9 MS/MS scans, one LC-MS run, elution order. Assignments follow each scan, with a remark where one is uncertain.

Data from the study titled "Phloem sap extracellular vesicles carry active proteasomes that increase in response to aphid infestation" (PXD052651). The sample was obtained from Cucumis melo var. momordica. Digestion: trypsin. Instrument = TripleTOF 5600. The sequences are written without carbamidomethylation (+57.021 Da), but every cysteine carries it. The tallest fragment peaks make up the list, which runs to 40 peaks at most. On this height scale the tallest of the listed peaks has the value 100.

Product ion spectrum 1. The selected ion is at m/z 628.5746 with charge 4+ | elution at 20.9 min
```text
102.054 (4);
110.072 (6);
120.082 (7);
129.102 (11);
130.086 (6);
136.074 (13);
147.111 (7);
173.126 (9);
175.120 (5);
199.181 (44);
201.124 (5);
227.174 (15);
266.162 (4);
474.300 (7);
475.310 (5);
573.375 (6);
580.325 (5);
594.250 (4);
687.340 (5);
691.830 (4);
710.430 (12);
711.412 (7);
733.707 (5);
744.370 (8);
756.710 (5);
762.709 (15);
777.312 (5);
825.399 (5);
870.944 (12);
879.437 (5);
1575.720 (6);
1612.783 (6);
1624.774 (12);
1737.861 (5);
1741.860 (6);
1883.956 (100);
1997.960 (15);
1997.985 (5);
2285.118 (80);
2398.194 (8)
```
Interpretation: IISSIEQKEESRGNDDHVSVIR
Match confidence: highly likely
Also possible: none
Modified residues: none; Explained intensity: 46%; Observed mass: 2510.269 Da
Identified fragments:
- y1, 175.12
- y4, 474.30
- y5, 573.38
- y6, 710.43
- y14, 1612.78
- y15²⁺, 870.94
- y17, 1997.96
- y20, 2285.12
- y21, 2398.19
- b2, 227.17
- a2, 199.18
- int IS, 201.12
- E immonium, 102.05
- H immonium, 110.07

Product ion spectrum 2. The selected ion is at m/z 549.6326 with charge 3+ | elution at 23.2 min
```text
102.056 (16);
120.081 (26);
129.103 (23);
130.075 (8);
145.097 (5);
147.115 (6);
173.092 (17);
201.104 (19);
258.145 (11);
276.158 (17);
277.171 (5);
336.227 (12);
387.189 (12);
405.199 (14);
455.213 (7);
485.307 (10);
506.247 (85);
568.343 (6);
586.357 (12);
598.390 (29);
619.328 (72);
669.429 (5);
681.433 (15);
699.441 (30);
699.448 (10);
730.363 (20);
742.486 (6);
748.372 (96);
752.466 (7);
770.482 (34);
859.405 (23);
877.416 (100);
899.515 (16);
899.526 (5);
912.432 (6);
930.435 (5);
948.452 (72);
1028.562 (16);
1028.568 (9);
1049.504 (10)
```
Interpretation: KKLDLTAEELTEEK
Match confidence: almost certain
Also possible: none
Modified residues: none; Explained intensity: 86%; Observed mass: 1645.876 Da
Identified fragments:
- y1, 147.12
- y2, 276.16
- y3, 405.20
- y4, 506.25
- y5, 619.33
- y6, 748.37
- y7, 877.42
- y8, 948.45
- y9, 1049.50
- b2²⁺, 129.10
- b4, 485.31
- b5, 598.39
- b6, 699.44
- b7, 770.48
- b8, 899.52
- b9, 1028.56
- y2-H2O, 258.15
- y3-H2O, 387.19
- y6-H2O, 730.36
- y7-H2O, 859.41
- y8-H2O, 930.44
- b6-H2O, 681.43
- b7-H2O, 752.47
- a7, 742.49
- int TA-CO, 145.10
- int TA, 173.09
- E immonium, 102.06

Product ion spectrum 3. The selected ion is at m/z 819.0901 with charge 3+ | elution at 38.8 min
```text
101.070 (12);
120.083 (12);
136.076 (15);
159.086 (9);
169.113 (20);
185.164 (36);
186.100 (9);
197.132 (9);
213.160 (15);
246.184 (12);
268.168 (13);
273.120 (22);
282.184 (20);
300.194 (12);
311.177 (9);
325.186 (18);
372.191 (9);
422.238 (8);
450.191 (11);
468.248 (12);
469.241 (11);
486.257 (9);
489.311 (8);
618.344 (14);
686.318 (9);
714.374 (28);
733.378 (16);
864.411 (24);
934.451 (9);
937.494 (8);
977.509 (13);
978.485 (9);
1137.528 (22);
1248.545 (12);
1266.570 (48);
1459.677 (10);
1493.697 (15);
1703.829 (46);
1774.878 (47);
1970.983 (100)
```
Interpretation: VLSANPVAPLNIECLMDEKDVK
Match confidence: almost certain
Also possible: none
Modified residues: only the fixed ones; Explained intensity: 71%; Observed mass: 2454.248 Da
Identified fragments:
- y2, 246.18
- y4, 489.31
- y5, 618.34
- y6, 733.38
- y7, 864.41
- y8, 977.51
- y9, 1137.53
- y10, 1266.57
- y12, 1493.70
- y14, 1703.83
- y15, 1774.88
- y17, 1970.98
- b2, 213.16
- b3, 300.19
- y10-H2O, 1248.55
- b3-H2O, 282.18
- b5-NH3, 468.25
- a2, 185.16
- int PVA, 268.17
- int SAN, 273.12
- int PLN, 325.19

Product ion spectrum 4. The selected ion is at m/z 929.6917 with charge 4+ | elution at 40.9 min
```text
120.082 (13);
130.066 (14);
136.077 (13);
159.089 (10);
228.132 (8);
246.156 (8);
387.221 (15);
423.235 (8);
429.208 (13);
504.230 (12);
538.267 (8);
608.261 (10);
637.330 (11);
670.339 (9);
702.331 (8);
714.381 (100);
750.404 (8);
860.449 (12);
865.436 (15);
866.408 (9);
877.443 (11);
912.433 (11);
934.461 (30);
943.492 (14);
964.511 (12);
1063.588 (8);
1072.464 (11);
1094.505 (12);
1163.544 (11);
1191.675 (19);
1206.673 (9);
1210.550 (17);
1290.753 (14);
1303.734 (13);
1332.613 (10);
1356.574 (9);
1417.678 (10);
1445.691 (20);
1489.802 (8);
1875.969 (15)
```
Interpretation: GAVDVDIGANPSAEGGGEDEGVDDQAVKVVDIVDTFR
Match confidence: highly likely
Also possible: none
Modified residues: none; Explained intensity: 34%; Observed mass: 3714.738 Da
Identified fragments:
- y3, 423.24
- y4, 538.27
- y5, 637.33
- y6, 750.40
- y7, 865.44
- y8, 964.51
- y9, 1063.59
- y10, 1191.68
- y11, 1290.75
- y15²⁺, 860.45
- y17, 1875.97
- y34³⁺, 1163.54
- b3, 228.13
- b7, 670.34
- b10, 912.43
- b30-NH3²⁺, 1417.68
- F immonium, 120.08

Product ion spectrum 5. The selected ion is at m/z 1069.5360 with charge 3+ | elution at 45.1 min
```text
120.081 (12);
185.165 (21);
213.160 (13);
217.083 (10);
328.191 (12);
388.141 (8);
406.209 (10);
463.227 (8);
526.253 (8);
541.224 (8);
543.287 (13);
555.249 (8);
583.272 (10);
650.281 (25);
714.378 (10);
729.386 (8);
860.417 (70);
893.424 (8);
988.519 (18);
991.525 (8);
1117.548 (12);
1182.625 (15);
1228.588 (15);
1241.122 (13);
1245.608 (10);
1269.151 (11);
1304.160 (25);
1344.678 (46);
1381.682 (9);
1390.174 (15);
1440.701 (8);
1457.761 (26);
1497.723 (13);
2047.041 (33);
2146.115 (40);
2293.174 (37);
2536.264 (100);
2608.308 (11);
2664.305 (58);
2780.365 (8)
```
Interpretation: LVDTNGAGDAFVGGFLSQLVQEKPIEDCVK
Match confidence: almost certain
Also possible: none
Modified residues: only the fixed ones; Explained intensity: 83%; Observed mass: 3205.586 Da
Identified fragments:
- y3, 406.21
- y5, 650.28
- y7, 860.42
- y8, 988.52
- y9, 1117.55
- y10, 1245.61
- y11, 1344.68
- y12, 1457.76
- y12²⁺, 729.39
- y18, 2047.04
- y19, 2146.12
- y20, 2293.17
- y21²⁺, 1182.63
- y23, 2536.26
- y24²⁺, 1304.16
- y25, 2664.31
- y28²⁺, 1497.72
- b2, 213.16
- b3, 328.19
- b5, 543.29
- y10-NH3, 1228.59
- b5-NH3, 526.25
- b6-NH3, 583.27
- a2, 185.17
- int DT, 217.08
- F immonium, 120.08

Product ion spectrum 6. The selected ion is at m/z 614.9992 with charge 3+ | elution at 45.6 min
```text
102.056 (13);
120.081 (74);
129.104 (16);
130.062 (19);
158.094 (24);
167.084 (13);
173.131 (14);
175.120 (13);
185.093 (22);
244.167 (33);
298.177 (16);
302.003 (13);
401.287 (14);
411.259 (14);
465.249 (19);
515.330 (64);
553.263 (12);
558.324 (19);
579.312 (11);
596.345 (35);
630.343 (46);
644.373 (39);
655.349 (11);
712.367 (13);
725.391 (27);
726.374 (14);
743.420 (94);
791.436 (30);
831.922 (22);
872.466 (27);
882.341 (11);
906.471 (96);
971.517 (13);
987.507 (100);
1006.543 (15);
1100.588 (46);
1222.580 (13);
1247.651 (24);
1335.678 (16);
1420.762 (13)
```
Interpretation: NAPSIIFIDELDSIAPK
Match confidence: about even
Also possible: NAPSIIFIDEIDSIAPK, about even
The sequence fits with Ile and with Leu.
Observed mass: 1841.976 Da
Identified fragments, assuming the first:
- y2, 244.17
- y6, 630.34
- y8, 872.47
- y9, 987.51
- y10, 1100.59
- y11, 1247.65
- b6, 596.35
- b7, 743.42
- b9, 971.52
- y1-H2O, 129.10
- y3-NH3, 298.18
- y4-NH3, 411.26
- b5-H2O, 465.25
- b6-NH3, 579.31
- b7-H2O, 725.39
- b7-NH3, 726.37
- a2, 158.09
- int PS-H2O, 167.08
- int PS, 185.09
- E immonium, 102.06
- F immonium, 120.08

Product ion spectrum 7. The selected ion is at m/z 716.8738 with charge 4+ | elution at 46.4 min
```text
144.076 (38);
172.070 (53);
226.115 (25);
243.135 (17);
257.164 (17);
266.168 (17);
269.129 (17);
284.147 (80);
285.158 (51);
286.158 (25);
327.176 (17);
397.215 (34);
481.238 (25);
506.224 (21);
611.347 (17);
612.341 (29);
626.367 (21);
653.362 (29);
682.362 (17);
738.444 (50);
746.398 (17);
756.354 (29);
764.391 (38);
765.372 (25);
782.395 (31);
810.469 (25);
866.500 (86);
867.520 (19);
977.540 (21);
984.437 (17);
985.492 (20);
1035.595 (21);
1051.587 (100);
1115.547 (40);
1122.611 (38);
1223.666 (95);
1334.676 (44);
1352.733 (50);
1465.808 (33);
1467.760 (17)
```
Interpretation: NGLPEGLTLGSCSILETAGQGALDLLHK
Match confidence: highly likely
Also possible: none
Modified residues: only the fixed ones; Explained intensity: 60%; Observed mass: 2863.466 Da
Identified fragments:
- y6, 738.44
- y8, 866.50
- y10, 1051.59
- y11, 1122.61
- y12, 1223.67
- y12²⁺, 612.34
- y13, 1352.73
- y14, 1465.81
- y19²⁺, 985.49
- b2, 172.07
- b3, 285.16
- b8, 782.40
- y9-NH3, 977.54
- y13-H2O, 1334.68
- b8-H2O, 764.39
- b8-NH3, 765.37
- a2, 144.08
- a3, 257.16

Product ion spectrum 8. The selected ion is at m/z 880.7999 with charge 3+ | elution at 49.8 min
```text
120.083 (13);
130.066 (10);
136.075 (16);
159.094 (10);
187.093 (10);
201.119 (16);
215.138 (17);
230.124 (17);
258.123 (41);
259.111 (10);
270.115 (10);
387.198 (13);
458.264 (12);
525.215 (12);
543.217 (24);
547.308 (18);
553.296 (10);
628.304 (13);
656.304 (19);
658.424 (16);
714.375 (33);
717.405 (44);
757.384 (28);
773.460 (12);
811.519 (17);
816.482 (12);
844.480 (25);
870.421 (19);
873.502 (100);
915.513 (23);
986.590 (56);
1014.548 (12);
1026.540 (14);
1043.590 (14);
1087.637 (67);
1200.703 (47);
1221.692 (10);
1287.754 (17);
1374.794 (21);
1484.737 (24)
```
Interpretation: IETVEGLTHFDEILQAADGIILSR
Match confidence: highly likely
Also possible: none
Modified residues: none; Explained intensity: 19%; Observed mass: 2639.378 Da
Identified fragments:
- y6, 658.42
- y7, 773.46
- y8, 844.48
- y9, 915.51
- y9²⁺, 458.26
- y10, 1043.59
- b13, 1484.74
- y10-NH3, 1026.54
- a2, 215.14
- F immonium, 120.08
Likely also present: AWESSLTIGVGIEASIK, 2+, precursor 880.97. Ions: b2 258.12, y5 547.31, y8 816.48, y9 873.50, y10 986.59, y11 1087.64, y13 1287.75

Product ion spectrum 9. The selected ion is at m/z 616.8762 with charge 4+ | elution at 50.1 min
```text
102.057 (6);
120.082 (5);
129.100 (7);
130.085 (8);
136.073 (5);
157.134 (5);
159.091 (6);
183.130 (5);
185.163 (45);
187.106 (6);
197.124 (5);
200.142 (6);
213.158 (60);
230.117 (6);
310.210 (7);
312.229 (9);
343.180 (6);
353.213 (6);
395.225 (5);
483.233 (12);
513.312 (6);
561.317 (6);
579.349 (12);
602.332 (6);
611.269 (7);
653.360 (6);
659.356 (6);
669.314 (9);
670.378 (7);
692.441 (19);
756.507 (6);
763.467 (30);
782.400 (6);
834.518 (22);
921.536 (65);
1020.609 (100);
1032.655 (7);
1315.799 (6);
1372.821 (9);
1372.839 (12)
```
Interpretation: ALGVETVPVLIGPVSYLLLSKPAK
Match confidence: about even
Also possible: none
Observed mass: 2463.476 Da
Identified fragments:
- y9, 1032.66
- y12, 1315.80
- y13, 1372.82
- b7, 670.38
- y1-NH3, 130.09
- a2, 157.13
- E immonium, 102.06